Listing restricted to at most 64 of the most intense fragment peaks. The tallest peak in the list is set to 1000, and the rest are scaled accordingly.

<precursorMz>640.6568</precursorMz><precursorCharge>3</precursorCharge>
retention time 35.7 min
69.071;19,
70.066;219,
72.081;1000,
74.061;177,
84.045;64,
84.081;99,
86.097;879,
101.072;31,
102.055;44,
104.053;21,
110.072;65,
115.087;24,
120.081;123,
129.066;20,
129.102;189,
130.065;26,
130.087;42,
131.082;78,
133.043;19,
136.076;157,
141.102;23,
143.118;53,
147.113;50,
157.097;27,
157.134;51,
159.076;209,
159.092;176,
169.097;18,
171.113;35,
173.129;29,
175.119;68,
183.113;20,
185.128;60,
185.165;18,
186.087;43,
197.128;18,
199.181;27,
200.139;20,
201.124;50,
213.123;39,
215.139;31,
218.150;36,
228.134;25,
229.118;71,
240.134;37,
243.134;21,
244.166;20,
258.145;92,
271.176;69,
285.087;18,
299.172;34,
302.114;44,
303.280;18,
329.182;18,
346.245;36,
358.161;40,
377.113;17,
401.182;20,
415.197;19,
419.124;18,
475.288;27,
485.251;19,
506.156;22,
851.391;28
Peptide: TGVAGGLWDVLSC[Carbamidomethyl]EEKAK
Confidence: highly likely, 90%
Calculated monoisotopic mass: 1918.9459 Da
Error: +1.4 ppm
Backbone bonds with an ion: 8 of 17
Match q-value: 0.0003
Residues whose order the peaks leave open: T1-G2, G5-L11, S12-E14
Ion assignments: 147.113 y1 +K, 74.061 y1^2, 218.150 y2 +A, 346.245 y3 +K, 475.288 y4 +E, 851.391 y7 +SC[Carbamidomethyl]E, 159.076 b2 +TG, 258.145 b3 +V, 329.182 b4 +A, 129.102 y1-H2O, 130.087 y1-NH3, 200.139 y2-H2O, 201.124 y2-NH3, 240.134 b3-H2O, 131.082 a2, 101.072 int(AG-CO), 129.066 int(AG), 143.118 int(VA-CO), 157.097 int(GV), 171.113 int(VA), 186.087 int(AGG), 228.134 int(GVA), 299.172 int(AGGL), 302.114 int(WD), 377.113 int(SC[Carbamidomethyl]E), 401.182 int(WDV), 415.197 int(LWD), 419.124 int(C[Carbamidomethyl]EE), 506.156 int(SC[Carbamidomethyl]EE), 72.081 imm(V), 84.045 imm(E-H2O), 84.081 imm(K-NH3), 86.097 imm(L/I), 102.055 imm(E), 133.043 imm(C(cam)), 159.092 imm(W)

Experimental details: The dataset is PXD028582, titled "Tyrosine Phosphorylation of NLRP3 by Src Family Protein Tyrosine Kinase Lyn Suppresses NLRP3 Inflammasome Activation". Material from Mus musculus was analysed. Proteolysis was carried out with trypsin. The instrument was Q Exactive HF.